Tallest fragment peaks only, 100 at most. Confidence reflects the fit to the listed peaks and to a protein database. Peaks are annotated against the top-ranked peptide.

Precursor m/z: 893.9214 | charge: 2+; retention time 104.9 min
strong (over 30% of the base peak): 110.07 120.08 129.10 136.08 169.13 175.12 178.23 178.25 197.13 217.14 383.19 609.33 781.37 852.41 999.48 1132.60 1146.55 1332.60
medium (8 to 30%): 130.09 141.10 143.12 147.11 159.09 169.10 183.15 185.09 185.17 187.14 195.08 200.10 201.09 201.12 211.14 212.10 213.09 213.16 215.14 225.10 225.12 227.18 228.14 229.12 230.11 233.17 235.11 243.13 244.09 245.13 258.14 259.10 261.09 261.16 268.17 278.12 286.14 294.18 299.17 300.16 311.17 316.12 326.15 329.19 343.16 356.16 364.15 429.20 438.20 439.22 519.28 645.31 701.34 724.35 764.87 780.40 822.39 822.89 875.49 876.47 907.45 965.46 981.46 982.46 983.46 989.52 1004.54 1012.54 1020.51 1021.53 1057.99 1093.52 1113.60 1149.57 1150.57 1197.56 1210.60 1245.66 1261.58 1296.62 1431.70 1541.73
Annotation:
ion	m/z
immonium F	120.08
y_1-H2O	129.10
y_1-NH3	130.09
immonium Y	136.08
y_1	147.11
AGD internal	244.09
y_2-H2O	258.14
b_3	259.10
PVA internal	268.17
NPV internal	311.17
GDGL internal	343.16
b_4	356.16
PVAD internal	383.19
b_5-NH3	438.20
y_3	439.22
y_5	609.33
y_6	724.35
y_14++	764.87
y_7	781.37
y_8	852.41
y_9-H2O	981.46
y_9-NH3	982.46
y_9-NH3 13C	983.46
y_9	999.48
y_10	1146.55
y_11	1261.58
y_12	1332.60
y_13	1431.70
Sequence: GSNPVADFFAGDGLYEK
Posterior probability: 99%
Modified residues: none
Theoretical neutral mass: 1785.8210 Da
Precursor error: +4.1 ppm
Matched intensity: 36%
Backbone bonds with an ion: 12 of 16
Neutral mass: 1785.828 Da

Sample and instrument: Sample from Moorella thermoacetica ATCC 39073. Conditions of this sample: strain: ATCC 39073. Digestion was done with trypsin. The instrument was Orbitrap Fusion Lumos, and the fragmentation method was HCD.